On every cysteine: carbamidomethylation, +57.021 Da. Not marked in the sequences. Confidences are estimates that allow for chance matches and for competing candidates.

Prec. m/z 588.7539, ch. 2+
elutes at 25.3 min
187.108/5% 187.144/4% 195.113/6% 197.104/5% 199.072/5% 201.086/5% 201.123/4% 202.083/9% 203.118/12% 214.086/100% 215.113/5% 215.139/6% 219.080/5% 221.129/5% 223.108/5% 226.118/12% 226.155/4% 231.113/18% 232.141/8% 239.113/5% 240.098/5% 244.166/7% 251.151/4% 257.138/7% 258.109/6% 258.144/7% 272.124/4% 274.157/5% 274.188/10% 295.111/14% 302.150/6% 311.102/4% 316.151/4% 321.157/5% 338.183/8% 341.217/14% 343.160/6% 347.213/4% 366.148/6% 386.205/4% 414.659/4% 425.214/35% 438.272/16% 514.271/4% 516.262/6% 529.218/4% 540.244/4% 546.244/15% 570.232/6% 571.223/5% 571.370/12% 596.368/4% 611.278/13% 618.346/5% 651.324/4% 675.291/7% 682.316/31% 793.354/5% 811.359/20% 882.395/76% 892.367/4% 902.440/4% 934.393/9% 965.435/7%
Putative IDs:
1) FM(+15.99)AEAADSYR 0.99
Modifications: oxidation on M2; Precursor mass error: +1.3 ppm; Share of listed intensity explained: 40%; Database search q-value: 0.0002; Neutral mass: 1175.493 Da; Stretches of unproven order: F1-M2, Y9-R10
Peak annotations:
* 231.113 = b2-CH4SO
* 258.109 = internal AAD
* 272.124 = internal AEA
* 295.111 = b2
* 302.150 = b3-CH4SO
* 321.157 = y2-NH3
* 338.183 = y2
* 343.160 = internal AEAA
* 366.148 = b3
* 425.214 = y3
* 540.244 = y4
* 611.278 = y5
* 682.316 = y6
* 793.354 = y7-H2O
* 811.359 = y7
* 882.395 = y8
* 965.435 = y9-CH4SO

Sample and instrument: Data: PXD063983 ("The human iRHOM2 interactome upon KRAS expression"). Sample species: Homo sapiens. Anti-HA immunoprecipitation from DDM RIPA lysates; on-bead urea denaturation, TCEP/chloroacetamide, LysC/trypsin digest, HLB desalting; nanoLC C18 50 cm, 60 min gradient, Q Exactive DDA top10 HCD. Sample details: material: cells (anti-HA immunoprecipitate); genotype: empty vector; treatment: GFP control; medium: DMEM high glucose with 10% FBS; extract: anti-HA pull-down, on-bead tryptic digest. Digestion protease: trypsin. Acquisition: HCD on Q Exactive.